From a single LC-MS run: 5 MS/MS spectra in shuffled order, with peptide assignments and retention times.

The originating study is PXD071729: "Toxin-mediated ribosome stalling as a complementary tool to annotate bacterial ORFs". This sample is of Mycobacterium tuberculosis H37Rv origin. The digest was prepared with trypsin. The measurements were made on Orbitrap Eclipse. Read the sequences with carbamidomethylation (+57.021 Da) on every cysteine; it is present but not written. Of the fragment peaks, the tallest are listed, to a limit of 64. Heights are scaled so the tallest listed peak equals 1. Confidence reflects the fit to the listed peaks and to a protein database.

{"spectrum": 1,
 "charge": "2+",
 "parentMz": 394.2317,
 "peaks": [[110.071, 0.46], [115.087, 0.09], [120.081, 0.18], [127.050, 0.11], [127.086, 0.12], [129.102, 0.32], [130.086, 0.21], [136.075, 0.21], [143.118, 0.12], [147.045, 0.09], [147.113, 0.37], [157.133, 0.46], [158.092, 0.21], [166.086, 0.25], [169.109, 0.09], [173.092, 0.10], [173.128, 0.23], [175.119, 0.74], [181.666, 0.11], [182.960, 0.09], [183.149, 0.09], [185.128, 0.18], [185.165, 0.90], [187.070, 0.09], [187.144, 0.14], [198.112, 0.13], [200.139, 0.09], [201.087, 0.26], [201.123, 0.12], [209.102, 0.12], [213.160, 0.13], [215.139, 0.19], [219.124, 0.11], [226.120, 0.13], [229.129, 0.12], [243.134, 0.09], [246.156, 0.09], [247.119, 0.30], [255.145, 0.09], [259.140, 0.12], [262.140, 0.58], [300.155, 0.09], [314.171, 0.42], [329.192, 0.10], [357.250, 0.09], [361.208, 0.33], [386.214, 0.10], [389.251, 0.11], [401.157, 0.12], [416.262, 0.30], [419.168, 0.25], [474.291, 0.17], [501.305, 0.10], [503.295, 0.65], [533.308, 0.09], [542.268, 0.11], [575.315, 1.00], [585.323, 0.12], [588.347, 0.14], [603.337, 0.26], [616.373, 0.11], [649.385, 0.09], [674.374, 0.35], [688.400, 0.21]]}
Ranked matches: {"LAELVDK": 0.99}
Marked peaks: 262.14 y2+, 157.13 a2+, 314.17 b3+, 147.11 y1+, 674.37 y6+, 361.21 y3+, 129.10 y1-H2O+, 603.34 y5+, 130.09 y1-NH3+, 185.13 b2+, 474.29 y4+, 585.32 y5-H2O+
Retention time: 43.4 min

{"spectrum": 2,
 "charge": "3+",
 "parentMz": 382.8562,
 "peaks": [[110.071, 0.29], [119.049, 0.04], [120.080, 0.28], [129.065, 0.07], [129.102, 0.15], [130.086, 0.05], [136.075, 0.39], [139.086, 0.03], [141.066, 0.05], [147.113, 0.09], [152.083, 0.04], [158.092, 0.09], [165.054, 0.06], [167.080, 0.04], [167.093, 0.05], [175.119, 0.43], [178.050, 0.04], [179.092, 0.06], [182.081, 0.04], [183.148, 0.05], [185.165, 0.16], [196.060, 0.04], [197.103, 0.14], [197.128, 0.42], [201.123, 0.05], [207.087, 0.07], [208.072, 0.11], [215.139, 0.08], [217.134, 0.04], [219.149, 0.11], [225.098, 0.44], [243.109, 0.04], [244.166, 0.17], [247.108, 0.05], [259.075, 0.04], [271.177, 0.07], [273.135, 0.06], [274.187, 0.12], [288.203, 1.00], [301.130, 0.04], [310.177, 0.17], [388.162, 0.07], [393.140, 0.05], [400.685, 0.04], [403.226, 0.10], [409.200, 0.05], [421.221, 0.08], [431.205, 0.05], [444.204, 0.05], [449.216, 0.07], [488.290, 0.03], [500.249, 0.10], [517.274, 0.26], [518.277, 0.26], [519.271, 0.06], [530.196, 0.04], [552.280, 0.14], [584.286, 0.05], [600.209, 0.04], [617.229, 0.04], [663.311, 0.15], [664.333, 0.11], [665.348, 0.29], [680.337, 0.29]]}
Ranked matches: {"ELSHYNDIR": 0.99}
Marked peaks: 288.20 y2+, 225.10 internal SH, 175.12 y1+, 136.08 imm(Y), 680.34 y5+, 110.07 imm(H), 517.27 y4+, 663.31 y5-NH3+, 197.10 internal SH-CO, 403.23 y3+, 500.25 y4-NH3+, 158.09 y1-NH3+, 215.14 a2+, 388.16 internal SHY, 271.18 y2-NH3+, 207.09 internal SH-H2O, 449.22 b4-H2O+, 273.14 y6+++, 393.14 internal YND, 201.12 internal LS, 409.20 y6++, 444.20 y7-NH3++, 530.20 internal HYND, 400.69 y6-NH3++, 301.13 internal HY
Retention time: 36.8 min

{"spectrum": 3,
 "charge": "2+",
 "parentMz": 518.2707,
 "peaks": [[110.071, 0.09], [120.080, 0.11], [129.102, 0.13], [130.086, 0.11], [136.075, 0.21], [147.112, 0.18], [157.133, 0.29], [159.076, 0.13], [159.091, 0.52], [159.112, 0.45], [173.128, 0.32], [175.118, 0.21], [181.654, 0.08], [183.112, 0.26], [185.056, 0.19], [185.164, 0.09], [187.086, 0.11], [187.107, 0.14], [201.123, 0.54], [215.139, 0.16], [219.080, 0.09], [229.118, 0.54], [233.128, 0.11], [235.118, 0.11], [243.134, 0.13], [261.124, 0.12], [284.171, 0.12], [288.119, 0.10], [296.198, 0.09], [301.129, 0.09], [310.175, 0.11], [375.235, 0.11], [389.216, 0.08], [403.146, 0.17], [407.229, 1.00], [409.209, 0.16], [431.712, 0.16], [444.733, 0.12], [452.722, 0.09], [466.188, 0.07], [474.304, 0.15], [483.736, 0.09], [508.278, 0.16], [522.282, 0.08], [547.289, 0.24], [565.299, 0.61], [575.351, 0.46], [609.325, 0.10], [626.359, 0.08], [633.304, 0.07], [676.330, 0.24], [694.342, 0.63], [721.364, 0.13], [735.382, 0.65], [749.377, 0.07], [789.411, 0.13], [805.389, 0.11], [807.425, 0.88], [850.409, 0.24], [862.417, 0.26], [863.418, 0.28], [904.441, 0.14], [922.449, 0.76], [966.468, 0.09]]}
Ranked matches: {"LDLEGTPYK": 0.99}
Marked peaks: 407.23 y3+, 807.43 y7+, 922.45 y8+, 694.34 y6+, 565.30 y5+, 229.12 b2+, 201.12 a2+, 547.29 y5-H2O+, 676.33 y6-H2O+, 136.08 imm(Y), 147.11 y1+, 508.28 y4+, 215.14 internal LE-CO, 904.44 y8-H2O+, 129.10 y1-H2O+, 159.08 internal GT, 789.41 y7-H2O+, 243.13 internal LE, 261.12 internal PY, 310.18 y2+, 233.13 internal PY-CO, 130.09 y1-NH3+, 288.12 internal EGT, 452.72 y8-H2O++, 389.22 y3-H2O+
Likely co-fragmented peptide: GGWCTVTVR [z=2] - 175.12 y1+, 301.13 b3+, 375.24 y3+, 474.30 y4+, 575.35 y5+, 735.38 y6+
Retention time: 60.3 min

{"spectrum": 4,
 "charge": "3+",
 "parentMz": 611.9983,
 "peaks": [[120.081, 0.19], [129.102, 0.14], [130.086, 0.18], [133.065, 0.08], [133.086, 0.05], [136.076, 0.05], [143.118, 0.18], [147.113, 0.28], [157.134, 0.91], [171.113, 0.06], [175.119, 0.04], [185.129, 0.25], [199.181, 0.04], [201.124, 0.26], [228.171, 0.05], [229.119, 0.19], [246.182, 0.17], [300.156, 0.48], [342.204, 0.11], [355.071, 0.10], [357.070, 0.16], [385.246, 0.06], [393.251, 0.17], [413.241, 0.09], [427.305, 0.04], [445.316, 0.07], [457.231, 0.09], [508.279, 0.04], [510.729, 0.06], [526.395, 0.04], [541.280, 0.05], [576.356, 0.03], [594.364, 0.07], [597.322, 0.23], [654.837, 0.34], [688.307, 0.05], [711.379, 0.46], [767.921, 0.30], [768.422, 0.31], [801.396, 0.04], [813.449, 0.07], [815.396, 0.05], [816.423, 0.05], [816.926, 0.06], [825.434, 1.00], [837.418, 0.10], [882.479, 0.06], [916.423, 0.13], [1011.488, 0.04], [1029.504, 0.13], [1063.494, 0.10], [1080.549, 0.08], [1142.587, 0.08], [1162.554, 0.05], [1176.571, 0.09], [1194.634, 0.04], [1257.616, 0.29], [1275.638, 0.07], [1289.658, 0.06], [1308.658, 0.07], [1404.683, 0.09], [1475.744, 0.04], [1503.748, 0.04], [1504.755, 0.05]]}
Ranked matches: {"ALDLLDISRPTMDFVK": 0.99}
Marked peaks: 825.43 y14++, 157.13 a2+, 300.16 b3+, 711.38 y12++, 654.84 y11++, 768.42 y13++ 13C, 767.92 y13++, 147.11 y1+, 201.12 internal IS, 185.13 b2+, 597.32 y10++, 229.12 internal LD, 120.08 imm(F), 130.09 y1-NH3+, 393.25 y3+, 246.18 y2+, 129.10 y1-H2O+, 342.20 internal LDL, 837.42 y7+, 413.24 b4+, 457.23 internal DLLD, 1080.55 y9+, 1308.66 y11+, 385.25 a4+, 816.93 y14-NH3++, 816.42 y14-H2O++, 228.17 y2-H2O+, 508.28 y4+
Retention time: 105.1 min

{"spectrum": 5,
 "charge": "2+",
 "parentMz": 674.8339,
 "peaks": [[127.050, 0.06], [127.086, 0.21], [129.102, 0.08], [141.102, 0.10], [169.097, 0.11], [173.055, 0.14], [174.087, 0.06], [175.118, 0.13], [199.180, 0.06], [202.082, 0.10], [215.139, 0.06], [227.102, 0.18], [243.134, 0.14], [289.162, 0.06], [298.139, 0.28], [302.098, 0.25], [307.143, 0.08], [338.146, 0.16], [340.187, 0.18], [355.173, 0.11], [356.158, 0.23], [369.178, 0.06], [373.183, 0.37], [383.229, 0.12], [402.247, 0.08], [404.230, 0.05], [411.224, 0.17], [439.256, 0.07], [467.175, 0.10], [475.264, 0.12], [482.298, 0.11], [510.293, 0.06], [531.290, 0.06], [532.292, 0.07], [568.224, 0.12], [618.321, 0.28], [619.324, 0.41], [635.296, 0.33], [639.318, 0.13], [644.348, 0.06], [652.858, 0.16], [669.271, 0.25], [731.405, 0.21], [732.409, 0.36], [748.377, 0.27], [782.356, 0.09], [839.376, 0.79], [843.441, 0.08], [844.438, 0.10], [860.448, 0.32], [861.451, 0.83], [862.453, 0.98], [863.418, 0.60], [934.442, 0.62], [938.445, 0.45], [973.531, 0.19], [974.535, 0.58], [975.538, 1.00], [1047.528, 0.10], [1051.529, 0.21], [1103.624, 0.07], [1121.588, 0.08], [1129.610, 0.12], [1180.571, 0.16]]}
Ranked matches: {"APELVGITTCCK": 0.99}
Marked peaks: 839.38 y7+, 938.45 y8+, 298.14 b3+, 669.27 y5+, 1051.53 y9+, 340.19 internal PEL, 411.22 b4+, 1180.57 y10+, 639.32 y11++, 568.22 y4+, 383.23 a4+, 482.30 a5+, 169.10 b2+, 141.10 a2+, 467.18 y3+, 782.36 y6+, 307.14 y2+, 129.10 y1-H2O+, 439.26 internal PELV, 510.29 b5+
Likely co-fragmented peptide: GDELADLCASAAR [z=2] - 173.06 b2+, 175.12 y1+, 302.10 b3+, 475.26 y5+, 635.30 y6+, 748.38 y7+, 934.44 y9+, 1047.53 y10+
Retention time: 66.1 min